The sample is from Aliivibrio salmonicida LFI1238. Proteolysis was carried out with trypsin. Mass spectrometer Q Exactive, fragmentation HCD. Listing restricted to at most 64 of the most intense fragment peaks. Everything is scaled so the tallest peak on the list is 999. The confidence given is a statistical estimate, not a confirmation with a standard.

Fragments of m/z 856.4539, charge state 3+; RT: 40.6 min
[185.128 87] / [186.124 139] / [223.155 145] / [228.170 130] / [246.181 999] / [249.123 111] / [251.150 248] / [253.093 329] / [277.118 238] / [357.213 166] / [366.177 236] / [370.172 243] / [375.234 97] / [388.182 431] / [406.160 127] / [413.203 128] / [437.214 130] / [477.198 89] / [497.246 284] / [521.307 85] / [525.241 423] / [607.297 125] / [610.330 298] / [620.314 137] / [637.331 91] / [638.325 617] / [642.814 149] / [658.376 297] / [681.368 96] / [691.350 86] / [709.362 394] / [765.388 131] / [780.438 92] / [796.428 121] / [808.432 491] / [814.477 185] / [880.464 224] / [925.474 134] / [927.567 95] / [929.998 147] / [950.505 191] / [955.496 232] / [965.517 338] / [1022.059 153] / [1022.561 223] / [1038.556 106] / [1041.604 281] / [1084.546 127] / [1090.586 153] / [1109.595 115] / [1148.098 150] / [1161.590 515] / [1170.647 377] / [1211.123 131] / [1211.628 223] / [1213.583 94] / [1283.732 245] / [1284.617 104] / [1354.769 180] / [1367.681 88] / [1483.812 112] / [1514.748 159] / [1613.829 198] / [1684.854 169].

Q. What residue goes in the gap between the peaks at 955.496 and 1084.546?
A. It works out to 129.050, which fits glutamate (E) (residue mass 129.043).

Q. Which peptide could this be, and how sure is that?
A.
- SGKDHLAVFEEALENIRPSVEVK, 99%

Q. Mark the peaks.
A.
ion	m/z
int(LA)	185.128
int(GK)	186.124
int(HL-CO)	223.155
y2-H2O	228.170
y2	246.181
int(FE-CO)	249.123
int(HL)	251.150
int(DH)	253.093
int(FE)	277.118
y3-H2O	357.213
int(DHL)	366.177
b4-H2O	370.172
b4	388.182
int(FEE)	406.160
int(PSVE)	413.203
int(DHLA)	437.214
int(FEEA)	477.198
a5	497.246
y9++	521.307
b5	525.241
b11++	607.297
a6	610.330
b6-H2O	620.314
b6	638.325
b12++	642.814
y6	658.376
a7	681.368
b7-H2O	691.350
b7	709.362
a8	780.438
b8	808.432
y7	814.477
y15++	880.464
y8	927.567
y16++	929.998
b9	955.496
y17++	965.517
y18++	1022.059
y18++ iso1	1022.561
y9	1041.604
b10	1084.546
y19++	1090.586
y20++	1148.098
b21++	1161.590
y10	1170.647
b22++	1211.123
b22++ iso1	1211.628
b11	1213.583
y11	1283.732
b12	1284.617
y12	1354.769
y13	1483.812

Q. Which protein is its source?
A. Small ribosomal subunit protein uS7 (rpsG, B6EPR6), residues 54 to 76.

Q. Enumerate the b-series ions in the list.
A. b4, b5, b6, b7, b8, b9, b10, b11, b12, b21 and b22.